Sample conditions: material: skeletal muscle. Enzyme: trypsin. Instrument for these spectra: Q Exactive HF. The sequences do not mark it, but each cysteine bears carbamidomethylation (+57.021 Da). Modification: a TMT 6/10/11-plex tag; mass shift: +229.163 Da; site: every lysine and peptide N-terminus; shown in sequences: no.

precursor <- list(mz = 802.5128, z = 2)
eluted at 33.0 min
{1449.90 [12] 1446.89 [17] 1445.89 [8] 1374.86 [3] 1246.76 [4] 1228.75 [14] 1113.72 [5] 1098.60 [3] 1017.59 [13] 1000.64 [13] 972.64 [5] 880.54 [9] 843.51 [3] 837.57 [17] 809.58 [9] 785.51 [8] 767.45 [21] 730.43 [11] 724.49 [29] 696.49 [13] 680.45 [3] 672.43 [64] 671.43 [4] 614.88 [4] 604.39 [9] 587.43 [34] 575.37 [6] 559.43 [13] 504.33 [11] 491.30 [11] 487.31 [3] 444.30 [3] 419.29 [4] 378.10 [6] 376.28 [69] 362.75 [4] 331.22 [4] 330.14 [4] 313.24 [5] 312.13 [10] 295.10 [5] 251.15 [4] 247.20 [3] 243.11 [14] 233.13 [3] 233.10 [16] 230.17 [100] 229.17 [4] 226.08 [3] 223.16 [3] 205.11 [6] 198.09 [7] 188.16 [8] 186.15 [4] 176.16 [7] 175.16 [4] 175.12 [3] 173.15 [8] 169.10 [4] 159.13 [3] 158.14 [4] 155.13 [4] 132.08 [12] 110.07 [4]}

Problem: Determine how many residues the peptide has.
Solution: Number of residues: 7.

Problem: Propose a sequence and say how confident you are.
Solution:
#1 KHIYIDK, almost certain

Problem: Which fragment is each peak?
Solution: imm H 110.07 | tag ion 230.17 | y1 376.28 | y2 491.30 | a1 559.43 | b1 587.43 | y3 604.39 | b6 2+ 614.88 | a2 696.49 | b2 724.49 | y4 767.45 | a3 809.58 | b3 837.57 | y5 880.54 | a4 972.64 | b4 1000.64 | y6 1017.59 | b5 1113.72 | b6 1228.75

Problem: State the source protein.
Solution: Succinate--CoA ligase [ADP/GDP-forming] subunit alpha, mitochondrial (Suclg1, Q9WUM5), residues 48 to 54.

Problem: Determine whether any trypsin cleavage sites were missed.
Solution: Yes; the enzyme missed 1, after K1.